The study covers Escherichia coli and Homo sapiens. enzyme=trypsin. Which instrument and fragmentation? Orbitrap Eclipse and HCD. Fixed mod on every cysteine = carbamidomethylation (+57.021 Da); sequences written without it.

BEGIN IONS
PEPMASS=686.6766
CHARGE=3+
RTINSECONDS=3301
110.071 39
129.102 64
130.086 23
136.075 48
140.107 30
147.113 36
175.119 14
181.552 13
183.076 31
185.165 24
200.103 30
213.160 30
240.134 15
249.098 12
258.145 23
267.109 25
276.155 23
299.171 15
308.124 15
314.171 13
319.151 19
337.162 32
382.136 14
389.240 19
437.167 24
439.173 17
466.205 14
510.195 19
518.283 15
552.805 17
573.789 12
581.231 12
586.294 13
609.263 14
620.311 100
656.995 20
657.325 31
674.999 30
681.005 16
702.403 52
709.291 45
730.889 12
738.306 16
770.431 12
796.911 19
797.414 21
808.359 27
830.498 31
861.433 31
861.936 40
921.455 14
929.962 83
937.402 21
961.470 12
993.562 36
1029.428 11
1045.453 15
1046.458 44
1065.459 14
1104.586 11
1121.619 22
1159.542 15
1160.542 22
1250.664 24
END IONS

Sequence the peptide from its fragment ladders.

Precursor m/z = 686.6766, charge = 3+, neutral mass = 2057.008 Da.

Here is the y series, read from the C-terminus and starting from water plus a proton (19.018):
y1 147.113: +128.095 = K
y2 276.155: +129.042 = E
y3 389.240: +113.085 = L/I
y4 518.283: +129.043 = E
y? 702.403: +184.120 = a gap (could be A + L/I, in either order)
y? 830.498: +128.095 = K
y? 993.562: +163.064 = Y
y? 1121.619: +128.057 = Q
y? 1250.664: +129.045 = E
Whole peptide (MH+) minus the last y ion: 807.35 = a stretch that the mass alone does not identify

b series read N-terminus first; origin at a proton (1.007):
b2 200.103: +199.096 = a gap (could be A + Q, in either order)
b3 337.162: +137.059 = H
b4 466.205: +129.043 = E
b5 581.231: +115.026 = D
b6 709.291: +128.060 = Q
b7 808.359: +99.068 = V
b8 937.402: +129.043 = E
b9 1065.459: +128.057 = Q

Together the steps give [gap 199.096]HEDQVEQYK[gap 184.120]ELEK, with each open stretch written as its mass. Each L may be isoleucine.

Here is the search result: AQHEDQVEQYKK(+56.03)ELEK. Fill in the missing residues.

199.096 Da is AQ, whose residues add up to 199.096.
184.120 Da is K(+56.03), whose residues add up to 184.121.
The whole peptide comes to 2057.007 Da, against 2057.008 measured.

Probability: 90%
Assignments: 620.311: y14+++, 929.962: y14++, 129.102: y1-H2O, 702.403: y5, 136.075: Y immonium, 709.291: b6, 861.936: y13++ isotope, 110.071: H immonium, 147.113: y1, 993.562: y7, 337.162: b3, 861.433: y13++, 183.076: b2-NH3, 830.498: y6, 200.103: b2, 808.359: b7, 267.109: int(HE), 1250.664: y9, 258.145: y2-H2O, 130.086: y1-NH3, 276.155: y2, 1121.619: y8, 797.414: y12++ isotope, 937.402: b8, 510.195: int(QHED), 319.151: b3-H2O, 796.911: y12++, 389.240: y3, 552.805: y8-NH3++, 681.005: parent-NH3+++, 518.283: y4, 382.136: int(HED), 921.455: y14-NH3++, 1065.459: b9, 466.205: b4, 314.171: int(K(+56.03)E), 249.098: int(HE-H2O), 581.231: b5, 730.889: y11-NH3++, 1104.586: y8-NH3